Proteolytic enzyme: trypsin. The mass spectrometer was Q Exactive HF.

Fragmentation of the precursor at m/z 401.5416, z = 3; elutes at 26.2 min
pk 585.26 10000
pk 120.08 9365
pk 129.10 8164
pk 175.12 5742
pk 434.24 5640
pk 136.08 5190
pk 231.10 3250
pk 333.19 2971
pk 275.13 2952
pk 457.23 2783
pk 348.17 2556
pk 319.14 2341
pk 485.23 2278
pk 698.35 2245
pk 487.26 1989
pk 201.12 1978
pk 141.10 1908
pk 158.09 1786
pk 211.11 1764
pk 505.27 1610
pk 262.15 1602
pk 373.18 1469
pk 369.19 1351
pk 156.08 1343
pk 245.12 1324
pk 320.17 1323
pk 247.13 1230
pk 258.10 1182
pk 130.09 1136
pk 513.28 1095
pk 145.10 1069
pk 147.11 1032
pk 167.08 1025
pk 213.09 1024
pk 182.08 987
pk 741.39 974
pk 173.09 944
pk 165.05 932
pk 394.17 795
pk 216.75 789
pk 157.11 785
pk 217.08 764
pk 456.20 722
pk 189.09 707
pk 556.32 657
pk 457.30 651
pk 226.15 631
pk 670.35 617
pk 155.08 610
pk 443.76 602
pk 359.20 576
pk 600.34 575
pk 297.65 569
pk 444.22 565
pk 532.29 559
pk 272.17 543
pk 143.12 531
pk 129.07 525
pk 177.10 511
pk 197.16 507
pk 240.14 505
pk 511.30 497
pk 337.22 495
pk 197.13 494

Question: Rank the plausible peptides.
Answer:
  SERPDLATASR: secure, 99%

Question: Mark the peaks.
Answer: y1 175.12 | y2 262.15 | y3 333.19 | y4 434.24 | y5 505.27 | b2 217.08 | b3 373.18 | b5 585.26 | b6 698.35 | y1-H2O 157.11 | y1-NH3 158.09 | y2-NH3 245.12 | y5-H2O 487.26 | y6-H2O 600.34 | a2 189.09 | a6 670.35 | int RPD 369.19

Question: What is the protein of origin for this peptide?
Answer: Probable electron transfer flavoprotein subunit alpha (IFM46972_07173, A0A8H3P5M1, Aspergillus udagawae), residues 223 to 233; number of other genes with the same peptide: 6.

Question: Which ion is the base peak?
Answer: What appears at m/z 585.26 is b5, namely the first 5 residues (SERPD), charge 1+.